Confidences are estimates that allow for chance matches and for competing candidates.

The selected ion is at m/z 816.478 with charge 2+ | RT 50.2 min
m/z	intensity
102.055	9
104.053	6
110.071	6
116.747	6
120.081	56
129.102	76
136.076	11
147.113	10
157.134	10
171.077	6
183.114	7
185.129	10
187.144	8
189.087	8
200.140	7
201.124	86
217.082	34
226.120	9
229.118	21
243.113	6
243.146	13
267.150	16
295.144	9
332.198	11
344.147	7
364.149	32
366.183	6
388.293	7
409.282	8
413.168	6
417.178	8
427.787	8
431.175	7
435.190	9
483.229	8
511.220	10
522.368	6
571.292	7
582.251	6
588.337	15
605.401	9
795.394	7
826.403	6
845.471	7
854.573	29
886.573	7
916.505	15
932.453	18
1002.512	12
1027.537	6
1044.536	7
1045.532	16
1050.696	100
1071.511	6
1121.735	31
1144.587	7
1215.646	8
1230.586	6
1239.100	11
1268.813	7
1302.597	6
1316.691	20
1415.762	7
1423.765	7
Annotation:
mz,ion
147.113,y1 +K
854.573,y8
427.787,y8²⁺
1050.696,y10 +PV
1121.735,y11 +A
1268.813,y12 +F
217.082,b2 +SE
364.149,b3 +F
511.220,b4 +F
582.251,b5 +A
129.102,y1-H2O
189.087,a2
366.183,int(FFA)
409.282,int(VPVL)
522.368,int(PVLVL)
605.401,int(PVPVLV)
102.055,Imm-E
120.081,Imm-F
Sequence: SEFFAPVPVLVLSVK (prob. 90%)
Chemical formula: C80H126N16O20
Calculated monoisotopic mass: 1630.9334 Da
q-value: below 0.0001
From protein: UspA domain-containing protein (Celly_1213, F0RG75)
Location: 251-265
Neutral mass: 1630.941 Da

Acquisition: Species in the dataset: Cellulophaga lytica and Pseudosulfitobacter pseudonitzschiae. Conditions of this sample: material: cells from agar colonies; medium: RMAR agar (1.2% agar). enzyme=trypsin. Spectra were acquired by HCD fragmentation; the instrument was Orbitrap Exploris 480.